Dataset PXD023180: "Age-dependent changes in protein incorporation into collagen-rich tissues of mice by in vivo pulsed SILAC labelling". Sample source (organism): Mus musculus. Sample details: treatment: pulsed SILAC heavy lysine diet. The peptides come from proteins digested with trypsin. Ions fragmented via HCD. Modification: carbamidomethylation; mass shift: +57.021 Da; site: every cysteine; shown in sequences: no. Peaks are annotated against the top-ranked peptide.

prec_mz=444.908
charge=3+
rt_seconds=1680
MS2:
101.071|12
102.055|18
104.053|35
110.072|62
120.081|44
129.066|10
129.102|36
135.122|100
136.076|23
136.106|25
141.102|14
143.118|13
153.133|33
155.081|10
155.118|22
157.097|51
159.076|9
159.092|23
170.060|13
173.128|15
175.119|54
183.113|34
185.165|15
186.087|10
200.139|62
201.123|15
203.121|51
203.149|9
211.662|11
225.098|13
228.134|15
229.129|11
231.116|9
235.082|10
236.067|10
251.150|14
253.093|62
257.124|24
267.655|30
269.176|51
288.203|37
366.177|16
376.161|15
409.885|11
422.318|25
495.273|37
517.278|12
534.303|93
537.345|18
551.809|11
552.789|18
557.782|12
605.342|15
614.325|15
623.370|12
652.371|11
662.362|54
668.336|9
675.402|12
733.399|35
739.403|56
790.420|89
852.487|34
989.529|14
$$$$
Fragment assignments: none
First choice: none found
Precursor neutral mass: 1331.702 Da